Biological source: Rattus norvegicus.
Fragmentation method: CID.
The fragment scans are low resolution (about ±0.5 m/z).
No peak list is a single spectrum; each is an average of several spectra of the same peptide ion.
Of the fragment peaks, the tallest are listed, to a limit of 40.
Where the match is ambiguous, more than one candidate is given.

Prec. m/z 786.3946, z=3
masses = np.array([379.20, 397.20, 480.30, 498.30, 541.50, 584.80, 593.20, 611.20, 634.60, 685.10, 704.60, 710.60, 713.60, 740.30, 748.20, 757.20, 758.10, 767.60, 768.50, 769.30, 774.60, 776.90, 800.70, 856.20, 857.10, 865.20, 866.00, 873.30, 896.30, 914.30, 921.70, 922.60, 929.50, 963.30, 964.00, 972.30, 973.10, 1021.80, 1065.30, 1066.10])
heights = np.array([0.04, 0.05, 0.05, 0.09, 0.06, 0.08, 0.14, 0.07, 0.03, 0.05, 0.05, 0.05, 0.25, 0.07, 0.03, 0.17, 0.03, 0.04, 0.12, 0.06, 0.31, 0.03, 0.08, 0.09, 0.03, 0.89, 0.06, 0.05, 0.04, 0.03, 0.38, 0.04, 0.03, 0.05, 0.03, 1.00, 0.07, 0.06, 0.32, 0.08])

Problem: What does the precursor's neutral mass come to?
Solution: Neutral mass: 2356.162 Da; formula: (m/z − 1.00728) × 3.

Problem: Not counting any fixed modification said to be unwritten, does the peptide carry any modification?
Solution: No reportable modification.

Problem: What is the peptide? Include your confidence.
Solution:
#1 EVSVTIESSGTVSGTLHVNNGNR (confidence 0.99)

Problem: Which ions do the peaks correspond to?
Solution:
y11^2 584.80
y12^2 634.60
y13^2 685.10
y14^2 713.60
y15^2 757.20
y16^2 800.70
y17^2 865.20
y18^2 921.70
y19^2 972.30
y20^2 1021.80
y21^2 1065.30
b16^2 774.60
y17-H2O^2 856.20
b4-H2O 397.20
b5-H2O 498.30
b7-H2O 740.30